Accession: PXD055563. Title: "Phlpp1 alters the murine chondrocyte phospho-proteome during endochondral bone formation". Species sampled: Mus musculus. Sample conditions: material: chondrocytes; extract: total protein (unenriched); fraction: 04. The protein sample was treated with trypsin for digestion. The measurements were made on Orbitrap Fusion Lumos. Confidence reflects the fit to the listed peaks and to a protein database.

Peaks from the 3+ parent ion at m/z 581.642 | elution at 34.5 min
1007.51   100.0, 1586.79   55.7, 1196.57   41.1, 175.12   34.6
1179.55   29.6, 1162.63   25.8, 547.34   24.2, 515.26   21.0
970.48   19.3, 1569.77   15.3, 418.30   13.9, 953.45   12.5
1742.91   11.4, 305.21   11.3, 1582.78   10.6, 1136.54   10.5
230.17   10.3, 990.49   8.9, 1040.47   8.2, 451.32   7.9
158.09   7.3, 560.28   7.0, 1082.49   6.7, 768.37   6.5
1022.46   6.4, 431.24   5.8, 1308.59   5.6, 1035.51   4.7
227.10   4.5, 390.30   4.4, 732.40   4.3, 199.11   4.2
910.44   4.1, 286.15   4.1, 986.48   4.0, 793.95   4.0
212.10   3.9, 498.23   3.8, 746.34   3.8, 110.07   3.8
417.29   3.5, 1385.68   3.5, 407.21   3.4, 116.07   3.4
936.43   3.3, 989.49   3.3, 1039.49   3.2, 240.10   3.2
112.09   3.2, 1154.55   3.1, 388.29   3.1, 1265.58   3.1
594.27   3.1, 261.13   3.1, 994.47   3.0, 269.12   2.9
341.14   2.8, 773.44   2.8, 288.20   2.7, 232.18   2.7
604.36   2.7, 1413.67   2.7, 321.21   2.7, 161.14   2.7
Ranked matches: {"[TMTpro]-LEPEGQNRPNER": 0.90}
Theoretical neutral mass: 1741.9032 Da
Share of listed intensity explained: 41%
Bond coverage: 5 of 11
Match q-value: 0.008
From protein: Histone-lysine N-methyltransferase NSD3 (Nsd3, Q6P2L6)
Organism: Mus musculus
Neutral mass: 1741.904 Da
Order taken from the database: P3-E4, G5-R8, P9-E11
Annotated peaks:
1007.51   100.0 (?), 1586.79   55.7 (?), 1196.57   41.1 (y10), 175.12   34.6 (y1)
1179.55   29.6 (y10-NH3), 1162.63   25.8 (?), 547.34   24.2 (b2), 515.26   21.0 (y4)
970.48   19.3 (y8), 1569.77   15.3 (?), 418.30   13.9 (b1), 953.45   12.5 (y8-NH3)
1742.91   11.4 (precursor), 305.21   11.3 (intact tag), 1582.78   10.6 (?), 1136.54   10.5 (?)
230.17   10.3 (?), 990.49   8.9 (?), 1040.47   8.2 (?), 451.32   7.9 (?)
158.09   7.3 (y1-NH3), 560.28   7.0 (?), 1082.49   6.7 (y9-NH3), 768.37   6.5 (y6-NH3)
1022.46   6.4 (?), 431.24   5.8 (?), 1308.59   5.6 (y11-NH3), 1035.51   4.7 (?)
227.10   4.5 (?), 390.30   4.4 (a1), 732.40   4.3 (?), 199.11   4.2 (?)
910.44   4.1 (?), 286.15   4.1 (y2-H2O), 986.48   4.0 (?), 793.95   4.0 (?)
212.10   3.9 (?), 498.23   3.8 (y4-NH3), 746.34   3.8 (?), 110.07   3.8 (?)
417.29   3.5 (?), 1385.68   3.5 (?), 407.21   3.4 (?), 116.07   3.4 (?)
936.43   3.3 (?), 989.49   3.3 (?), 1039.49   3.2 (?), 240.10   3.2 (?)
112.09   3.2 (immonium R-NH3), 1154.55   3.1 (?), 388.29   3.1 (?), 1265.58   3.1 (?)
594.27   3.1 (?), 261.13   3.1 (?), 994.47   3.0 (?), 269.12   2.9 (?)
341.14   2.8 (internal PNE), 773.44   2.8 (b4), 288.20   2.7 (?), 232.18   2.7 (?)
604.36   2.7 (?), 1413.67   2.7 (?), 321.21   2.7 (?), 161.14   2.7 (?)
Likely also present: [TMTpro]-LGEEQQR [z=2] - 431.24: y3 | 560.28: y4 | 604.36: b3 | 746.34: y6